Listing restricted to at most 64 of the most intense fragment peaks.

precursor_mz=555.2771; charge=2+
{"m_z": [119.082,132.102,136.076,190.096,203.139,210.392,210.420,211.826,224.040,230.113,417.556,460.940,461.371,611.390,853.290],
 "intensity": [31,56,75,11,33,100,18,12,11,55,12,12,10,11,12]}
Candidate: TQLGDQYTAL
Probability correct: 80%
Competing matches: none
Measured neutral mass: 1108.540 Da
Marked peaks: 132.102 y1 | 136.076 immonium Y | 203.139 y2 | 230.113 b2

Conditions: Sample organism: Bacillus subtilis subsp. subtilis str. 168. Recorded for this sample: strain: 168. Digestion enzyme: trypsin. For these measurements the instrument was Q Exactive.